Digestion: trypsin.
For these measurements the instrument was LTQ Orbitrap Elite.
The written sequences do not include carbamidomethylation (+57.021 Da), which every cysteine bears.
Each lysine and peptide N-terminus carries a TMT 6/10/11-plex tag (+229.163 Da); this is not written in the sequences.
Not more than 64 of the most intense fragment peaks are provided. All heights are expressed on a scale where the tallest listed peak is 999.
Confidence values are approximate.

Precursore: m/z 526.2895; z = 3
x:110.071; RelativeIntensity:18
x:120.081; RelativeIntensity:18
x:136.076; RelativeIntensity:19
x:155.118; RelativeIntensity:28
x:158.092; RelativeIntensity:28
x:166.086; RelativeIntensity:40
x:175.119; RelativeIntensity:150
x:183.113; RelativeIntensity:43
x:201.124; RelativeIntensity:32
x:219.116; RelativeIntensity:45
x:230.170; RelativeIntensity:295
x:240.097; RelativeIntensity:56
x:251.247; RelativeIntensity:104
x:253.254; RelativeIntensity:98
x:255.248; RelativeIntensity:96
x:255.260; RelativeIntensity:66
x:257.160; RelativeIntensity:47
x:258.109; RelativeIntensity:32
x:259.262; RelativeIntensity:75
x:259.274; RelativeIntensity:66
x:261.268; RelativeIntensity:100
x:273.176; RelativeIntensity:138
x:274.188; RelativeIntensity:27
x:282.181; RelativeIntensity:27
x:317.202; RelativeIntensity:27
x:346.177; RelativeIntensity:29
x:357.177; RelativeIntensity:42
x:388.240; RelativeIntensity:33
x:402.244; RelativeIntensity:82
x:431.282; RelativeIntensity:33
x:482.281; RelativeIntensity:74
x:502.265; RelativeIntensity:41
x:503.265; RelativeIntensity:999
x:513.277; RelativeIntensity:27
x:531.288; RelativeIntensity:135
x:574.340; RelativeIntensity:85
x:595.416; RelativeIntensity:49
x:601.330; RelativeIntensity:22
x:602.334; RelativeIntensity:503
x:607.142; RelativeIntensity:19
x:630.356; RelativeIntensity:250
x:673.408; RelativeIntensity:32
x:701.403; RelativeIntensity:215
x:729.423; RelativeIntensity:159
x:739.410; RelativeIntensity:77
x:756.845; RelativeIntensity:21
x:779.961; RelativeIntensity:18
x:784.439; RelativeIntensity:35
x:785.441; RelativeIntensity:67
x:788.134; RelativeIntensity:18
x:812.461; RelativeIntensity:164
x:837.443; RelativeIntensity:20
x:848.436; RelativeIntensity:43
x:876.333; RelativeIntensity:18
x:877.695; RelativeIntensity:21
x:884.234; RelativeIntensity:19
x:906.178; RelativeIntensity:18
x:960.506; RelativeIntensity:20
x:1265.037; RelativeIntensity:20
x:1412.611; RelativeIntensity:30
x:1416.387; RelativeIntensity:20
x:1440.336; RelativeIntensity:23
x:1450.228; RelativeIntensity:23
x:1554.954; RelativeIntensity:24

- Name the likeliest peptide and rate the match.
  SADVVM(ox)VVEQVR
Estimated confidence: 0.99

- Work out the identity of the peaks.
  158.092	y1-NH3
175.119	y1
230.170	cleaved tag
240.097	int. EQ-H2O
257.160	y2-NH3
258.109	int. EQ
274.188	y2
317.202	b1
346.177	int. VVM(ox)
357.177	int. VEQ
388.240	b2
402.244	y3
503.265	b3
513.277	y4-H2O
531.288	y4
574.340	a4
602.334	b4
630.356	y5
673.408	a5
701.403	b5
729.423	y6
784.439	b6-CH4SO
812.461	y7-CH4SO
848.436	b6

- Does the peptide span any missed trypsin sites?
  None present.